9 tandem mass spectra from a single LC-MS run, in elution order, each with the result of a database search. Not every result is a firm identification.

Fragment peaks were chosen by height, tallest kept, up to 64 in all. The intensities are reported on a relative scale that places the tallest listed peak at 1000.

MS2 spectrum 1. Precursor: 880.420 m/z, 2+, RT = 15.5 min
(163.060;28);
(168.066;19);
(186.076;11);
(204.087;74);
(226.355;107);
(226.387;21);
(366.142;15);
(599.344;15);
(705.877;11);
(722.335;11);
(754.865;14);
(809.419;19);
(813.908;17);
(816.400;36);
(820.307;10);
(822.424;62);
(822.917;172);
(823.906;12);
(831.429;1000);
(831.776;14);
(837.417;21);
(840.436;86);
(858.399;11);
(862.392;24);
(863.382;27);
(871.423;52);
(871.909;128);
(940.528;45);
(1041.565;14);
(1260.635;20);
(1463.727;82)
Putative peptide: NHSGS[+79.9663]RTPPVALNSSR (possible, 50%); alternatively NHS[+79.9663]GSRTPPVALNSSR (unlikely, 30%)
Interpreted peaks, taking the likeliest candidate:
599.344	y11++
705.877	y14-H3PO4++
722.335	b7-H3PO4
754.865	y14++
820.307	b7
831.429	precursor-H3PO4++
871.423	precursor-H2O++
871.909	precursor-NH3++
940.528	y9
1041.565	y10

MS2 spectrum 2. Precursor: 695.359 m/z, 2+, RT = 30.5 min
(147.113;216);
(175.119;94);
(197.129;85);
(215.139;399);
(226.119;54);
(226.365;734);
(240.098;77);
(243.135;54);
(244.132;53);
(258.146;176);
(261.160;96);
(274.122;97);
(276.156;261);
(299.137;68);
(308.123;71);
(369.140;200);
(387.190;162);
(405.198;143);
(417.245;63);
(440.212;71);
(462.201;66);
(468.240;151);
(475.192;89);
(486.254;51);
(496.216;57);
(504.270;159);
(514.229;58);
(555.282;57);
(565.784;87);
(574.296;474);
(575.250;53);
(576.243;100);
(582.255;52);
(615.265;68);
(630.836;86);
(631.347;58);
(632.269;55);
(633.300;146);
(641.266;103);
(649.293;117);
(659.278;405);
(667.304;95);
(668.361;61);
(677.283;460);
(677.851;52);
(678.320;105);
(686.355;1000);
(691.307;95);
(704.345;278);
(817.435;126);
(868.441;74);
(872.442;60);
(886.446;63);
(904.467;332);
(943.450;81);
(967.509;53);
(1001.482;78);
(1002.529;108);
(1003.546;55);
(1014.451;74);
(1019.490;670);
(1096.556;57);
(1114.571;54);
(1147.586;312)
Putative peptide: LEKTID[+57.0215]DLEEK (likely, 65%); alternatively LEKTIDD[+57.0215]LEEK (unlikely, 5%)
Interpreted peaks, taking the likeliest candidate:
147.113	y1
215.139	a2
243.135	b2
258.146	y2-H2O
276.156	y2
387.190	y3-H2O
405.198	y3
565.784	y9-NH3++
574.296	y9++
686.355	precursor-H2O++
872.442	b7
967.509	b8-H2O
1001.482	y8-H2O
1019.490	y8
1096.556	b9-H2O
1114.571	b9
1147.586	y9

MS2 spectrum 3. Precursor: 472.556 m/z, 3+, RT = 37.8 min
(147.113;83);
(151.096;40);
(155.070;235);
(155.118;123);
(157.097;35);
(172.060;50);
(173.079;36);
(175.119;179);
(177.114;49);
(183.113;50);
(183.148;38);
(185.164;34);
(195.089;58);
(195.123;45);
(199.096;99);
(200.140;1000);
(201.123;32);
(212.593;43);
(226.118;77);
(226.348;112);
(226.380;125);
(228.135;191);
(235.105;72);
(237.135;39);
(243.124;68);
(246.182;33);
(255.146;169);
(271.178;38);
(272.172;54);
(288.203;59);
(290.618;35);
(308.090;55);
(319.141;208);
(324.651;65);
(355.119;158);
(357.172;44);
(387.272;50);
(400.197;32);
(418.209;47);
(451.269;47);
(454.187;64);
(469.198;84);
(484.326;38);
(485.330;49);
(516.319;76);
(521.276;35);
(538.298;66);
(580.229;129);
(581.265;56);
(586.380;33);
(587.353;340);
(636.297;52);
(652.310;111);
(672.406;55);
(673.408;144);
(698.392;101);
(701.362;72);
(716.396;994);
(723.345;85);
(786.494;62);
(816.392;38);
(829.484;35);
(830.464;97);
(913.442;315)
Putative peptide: GHC[+57.0215]PQLAAYVHY (probable, 90%)
Mods: carbamidomethylation on C3 | Chemical formula: C64H90N18O17S
Interpreted peaks:
195.089	b2
290.618	b5++
319.141	y2
355.119	b3
400.197	y3-H2O
418.209	y3
580.229	b5
581.265	y4
652.310	y5
723.345	y6

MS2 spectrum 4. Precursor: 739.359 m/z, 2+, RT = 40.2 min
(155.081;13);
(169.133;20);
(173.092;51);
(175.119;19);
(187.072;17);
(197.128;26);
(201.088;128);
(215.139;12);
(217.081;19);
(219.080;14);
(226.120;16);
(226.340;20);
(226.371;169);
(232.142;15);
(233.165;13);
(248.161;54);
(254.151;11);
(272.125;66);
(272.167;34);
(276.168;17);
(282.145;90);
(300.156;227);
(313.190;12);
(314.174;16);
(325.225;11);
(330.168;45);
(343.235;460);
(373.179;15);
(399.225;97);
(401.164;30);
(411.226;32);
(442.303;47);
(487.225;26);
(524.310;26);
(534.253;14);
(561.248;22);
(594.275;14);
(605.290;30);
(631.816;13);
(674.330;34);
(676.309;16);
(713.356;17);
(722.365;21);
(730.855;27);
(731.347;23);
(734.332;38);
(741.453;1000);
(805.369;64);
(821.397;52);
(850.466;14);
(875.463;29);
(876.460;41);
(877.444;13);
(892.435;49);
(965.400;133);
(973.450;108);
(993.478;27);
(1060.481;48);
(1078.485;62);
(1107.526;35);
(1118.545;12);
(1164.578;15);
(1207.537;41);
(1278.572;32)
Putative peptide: NESRNESRSEIR isolated at M+1 (possible, 50%)
Interpreted peaks:
175.119	y1
487.225	b4
876.460	y7
973.450	b8
1060.481	b9

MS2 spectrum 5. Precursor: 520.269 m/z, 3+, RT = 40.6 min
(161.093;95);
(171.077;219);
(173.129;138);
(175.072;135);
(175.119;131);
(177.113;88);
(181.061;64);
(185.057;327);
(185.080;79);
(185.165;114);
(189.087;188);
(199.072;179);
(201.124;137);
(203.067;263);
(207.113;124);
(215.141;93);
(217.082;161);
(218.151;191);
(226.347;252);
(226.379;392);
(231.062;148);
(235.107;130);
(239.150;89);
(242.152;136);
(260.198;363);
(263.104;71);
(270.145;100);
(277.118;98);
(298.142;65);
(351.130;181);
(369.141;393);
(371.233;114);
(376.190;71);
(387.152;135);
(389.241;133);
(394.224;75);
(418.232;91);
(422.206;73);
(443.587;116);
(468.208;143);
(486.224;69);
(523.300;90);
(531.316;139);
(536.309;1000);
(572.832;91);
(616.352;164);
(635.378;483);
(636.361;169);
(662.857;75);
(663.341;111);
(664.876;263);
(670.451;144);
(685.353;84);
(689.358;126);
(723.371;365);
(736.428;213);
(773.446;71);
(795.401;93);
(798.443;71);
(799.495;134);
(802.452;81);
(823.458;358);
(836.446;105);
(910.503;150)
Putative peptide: DDPSVSK[+57.0215]EILAEAK (likely, 70%)
Interpreted peaks:
201.124	y2-NH3
203.067	a2
218.151	y2
231.062	b2
418.232	y4
443.587	y12+++
523.300	y9++
531.316	y5
572.832	y10++
616.352	y11++
664.876	y12++
773.446	y7

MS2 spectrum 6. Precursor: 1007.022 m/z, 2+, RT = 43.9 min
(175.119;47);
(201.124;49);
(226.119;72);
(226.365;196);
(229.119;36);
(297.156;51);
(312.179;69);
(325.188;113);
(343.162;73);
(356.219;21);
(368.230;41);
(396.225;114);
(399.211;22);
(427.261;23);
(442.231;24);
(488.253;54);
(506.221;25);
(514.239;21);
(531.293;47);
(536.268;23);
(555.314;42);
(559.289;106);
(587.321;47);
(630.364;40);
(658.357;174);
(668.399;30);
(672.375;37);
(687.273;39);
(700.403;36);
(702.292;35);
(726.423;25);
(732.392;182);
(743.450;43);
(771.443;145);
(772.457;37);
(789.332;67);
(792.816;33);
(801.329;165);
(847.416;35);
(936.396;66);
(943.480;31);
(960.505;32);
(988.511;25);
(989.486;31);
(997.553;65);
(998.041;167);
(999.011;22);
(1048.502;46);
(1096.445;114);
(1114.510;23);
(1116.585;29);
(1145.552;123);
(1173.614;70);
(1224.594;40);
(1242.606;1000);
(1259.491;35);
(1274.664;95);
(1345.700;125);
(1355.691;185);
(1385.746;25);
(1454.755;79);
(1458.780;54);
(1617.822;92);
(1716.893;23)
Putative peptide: APQVYVLPPPEEEMTK[+57.0215]K (unlikely, 15%); alternatively APQVYVLPPPEEE[+57.0215]MTKK (unlikely, 5%); alternatively APQVYVLPPPEE[+57.0215]EMTKK (unlikely, 5%); alternatively APQVYVLPPPEEEM[+57.0215]TKK (unlikely, 5%)
Interpreted peaks, taking the likeliest candidate:
226.119	internal PQ
297.156	b3
325.188	internal PQV
368.230	a4
396.225	b4
488.253	internal PQVY
531.293	a5
559.289	b5
587.321	internal PQVYV
630.364	a6
658.357	b6
700.403	internal PQVYVL
743.450	a7
771.443	b7
1048.502	y8
1145.552	y9
1224.594	y10-H2O
1242.606	y10
1355.691	y11
1454.755	y12
1617.822	y13
1716.893	y14

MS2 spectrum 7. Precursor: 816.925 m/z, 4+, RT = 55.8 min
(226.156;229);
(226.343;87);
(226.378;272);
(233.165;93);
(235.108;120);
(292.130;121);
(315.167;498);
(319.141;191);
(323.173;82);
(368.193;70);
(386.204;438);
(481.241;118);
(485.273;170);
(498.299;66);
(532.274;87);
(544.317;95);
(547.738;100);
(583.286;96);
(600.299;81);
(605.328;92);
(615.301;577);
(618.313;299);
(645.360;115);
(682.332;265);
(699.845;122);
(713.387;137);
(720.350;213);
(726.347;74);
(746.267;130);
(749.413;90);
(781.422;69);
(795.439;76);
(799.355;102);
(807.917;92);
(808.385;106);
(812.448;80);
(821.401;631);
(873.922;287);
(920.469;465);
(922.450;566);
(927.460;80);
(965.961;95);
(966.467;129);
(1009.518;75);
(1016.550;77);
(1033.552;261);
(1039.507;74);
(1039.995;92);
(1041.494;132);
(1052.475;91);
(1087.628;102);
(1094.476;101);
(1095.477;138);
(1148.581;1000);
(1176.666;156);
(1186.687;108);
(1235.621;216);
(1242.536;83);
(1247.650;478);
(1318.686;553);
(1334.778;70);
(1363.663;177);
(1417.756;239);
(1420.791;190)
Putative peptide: LPKPPTDPLGAVFSPPQASPPQPSHGLQSC[+57.0215]R isolated at M+1 (probable, 90%)
Mods: carbamidomethylation on C30 | Chemical formula: C145H227N41O43S
Interpreted peaks:
323.173	internal PPQ
386.204	internal GLQS
481.241	internal PPQAS
544.317	b11++
615.301	y17+++
682.332	y12++
720.350	y6
749.413	b7
873.922	y16++
922.450	y17++
965.961	y18++
966.467	y18++ iso1
1039.507	y19++
1041.494	y9
1087.628	b11
1186.687	b12
1363.663	y12
1420.791	b14

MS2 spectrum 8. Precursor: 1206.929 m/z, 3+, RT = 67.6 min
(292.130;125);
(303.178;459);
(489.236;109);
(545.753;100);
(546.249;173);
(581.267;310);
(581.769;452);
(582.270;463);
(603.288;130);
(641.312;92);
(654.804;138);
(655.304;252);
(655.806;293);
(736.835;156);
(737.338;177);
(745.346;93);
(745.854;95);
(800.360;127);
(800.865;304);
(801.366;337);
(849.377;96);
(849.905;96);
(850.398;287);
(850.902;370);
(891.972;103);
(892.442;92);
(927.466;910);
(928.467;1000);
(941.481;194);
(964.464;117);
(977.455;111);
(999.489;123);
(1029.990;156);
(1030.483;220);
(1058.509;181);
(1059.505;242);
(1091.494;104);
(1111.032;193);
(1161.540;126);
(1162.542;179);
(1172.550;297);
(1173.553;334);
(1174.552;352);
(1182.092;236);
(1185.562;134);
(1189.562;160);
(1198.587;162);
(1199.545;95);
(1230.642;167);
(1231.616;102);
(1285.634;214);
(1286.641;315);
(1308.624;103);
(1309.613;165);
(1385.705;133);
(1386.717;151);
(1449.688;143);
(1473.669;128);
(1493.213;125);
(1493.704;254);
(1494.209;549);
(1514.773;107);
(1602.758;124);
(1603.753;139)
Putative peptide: TAGELNLLDS[+27.9949]DLDVDTKVRHTWSPGALQYYGR (unlikely, 15%); alternatively T[+27.9949]AGELNLLDSDLDVDTKVRHTWSPGALQYYGR (unlikely, 10%)
Interpreted peaks, taking the likeliest candidate:
927.466	b9
928.467	b9 iso1
964.464	b18++
1231.616	y21++

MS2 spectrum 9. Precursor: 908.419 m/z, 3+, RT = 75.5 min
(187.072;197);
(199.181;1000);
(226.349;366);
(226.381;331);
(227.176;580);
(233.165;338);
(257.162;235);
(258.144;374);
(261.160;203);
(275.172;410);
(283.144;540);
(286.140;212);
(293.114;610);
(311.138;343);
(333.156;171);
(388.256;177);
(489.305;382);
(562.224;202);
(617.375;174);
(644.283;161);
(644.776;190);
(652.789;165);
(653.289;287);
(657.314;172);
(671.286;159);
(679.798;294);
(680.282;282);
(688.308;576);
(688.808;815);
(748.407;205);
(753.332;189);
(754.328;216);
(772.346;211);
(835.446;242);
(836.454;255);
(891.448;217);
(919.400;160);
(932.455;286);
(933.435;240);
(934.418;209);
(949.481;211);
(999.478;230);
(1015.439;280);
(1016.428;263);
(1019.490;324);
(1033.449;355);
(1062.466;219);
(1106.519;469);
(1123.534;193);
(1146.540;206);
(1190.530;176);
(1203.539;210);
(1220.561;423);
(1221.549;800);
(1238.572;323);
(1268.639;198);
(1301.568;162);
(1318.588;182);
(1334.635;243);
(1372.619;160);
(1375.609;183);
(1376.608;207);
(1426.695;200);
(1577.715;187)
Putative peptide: unassigned

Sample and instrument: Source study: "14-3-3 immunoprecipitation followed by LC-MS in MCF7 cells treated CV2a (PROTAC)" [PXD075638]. Species: Homo sapiens. The study tests whether a molecular glue-based PROTAC (CV2a), linking a 14-3-3/ERα stabilizer to a VHL ligand, stabilizes the 14-3-3/ERα complex in cells. MCF7 cells were treated with vehicle (DMSO) or 10 µM CV2a for 6 or 24 h, and endogenous 14-3-3 was immunoprecipitated and its interactors were profiled by label-free LC-MS/MS. Pan-14-3-3 antibody immunoprecipitation from 1 mg lysate on protein A/G magnetic beads, on-bead trypsin digestion, C18 desalting; nanoLC C18 50 cm, 68 min gradient, Orbitrap Exploris 480, DDA HCD positive mode. Experimental condition: strain: MCF7; material: cells; extract: pan-14-3-3 immunoprecipitation. Enzyme used for proteolysis: trypsin. The mass spectrometer used was Orbitrap Exploris 480, with HCD as the fragmentation method.